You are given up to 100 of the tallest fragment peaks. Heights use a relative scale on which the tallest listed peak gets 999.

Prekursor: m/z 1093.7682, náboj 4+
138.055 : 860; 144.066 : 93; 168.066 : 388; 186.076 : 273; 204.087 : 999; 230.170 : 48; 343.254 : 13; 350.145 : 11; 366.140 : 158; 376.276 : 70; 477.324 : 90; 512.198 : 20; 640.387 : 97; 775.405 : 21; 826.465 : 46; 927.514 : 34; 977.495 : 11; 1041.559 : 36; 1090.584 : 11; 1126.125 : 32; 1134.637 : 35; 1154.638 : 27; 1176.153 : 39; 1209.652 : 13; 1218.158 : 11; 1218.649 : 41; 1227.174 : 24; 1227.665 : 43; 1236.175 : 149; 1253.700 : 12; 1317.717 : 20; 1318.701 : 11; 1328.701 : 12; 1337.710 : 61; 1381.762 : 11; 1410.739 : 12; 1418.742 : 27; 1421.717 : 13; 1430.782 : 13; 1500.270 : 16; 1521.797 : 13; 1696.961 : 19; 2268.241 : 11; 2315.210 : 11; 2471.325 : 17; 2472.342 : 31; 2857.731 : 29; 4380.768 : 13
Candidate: [TMT6plex]-LNDTTLQVLNTWYTK[TMT6plex] plus an N-glycan near 2102 Da; its composition is open, taking the precursor as the M+2 isotope peak (90%)
Fragment ions: 138.055 = HexNAc fragment | 144.066 = HexNAc fragment | 168.066 = HexNAc-2H2O | 186.076 = HexNAc-H2O | 204.087 = HexNAc | 230.170 = intact tag | 343.254 = b1 | 366.140 = HexHexNAc | 376.276 = y1 | 477.324 = y2 | 512.198 = HexHexNAcFuc | 640.387 = y3 | 826.465 = y4 | 927.514 = y5 | 1041.559 = y6 | 1134.637 = Y0++ | 1154.638 = y7 | 1236.175 = Y1++ | 1253.700 = y8 | 1337.710 = Y2++ | 1381.762 = y9 | 1410.739 = Y2+Fuc++ | 1418.742 = Y3++ | 1696.961 = y12 | 2471.325 = Y1 | 2472.342 = Y1 13C

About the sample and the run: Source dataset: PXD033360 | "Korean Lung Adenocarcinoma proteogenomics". The analysed material came from Homo sapiens. Sample conditions: material: lung tissue; clinical group: never-smoker lung adenocarcinoma without EGFR or ALK alteration; extract: tryptic peptides, high-pH reversed-phase fraction, global proteome; fraction: 14. Peptides were generated by digestion with trypsin. The spectra come from Q Exactive, and fragmentation was by HCD.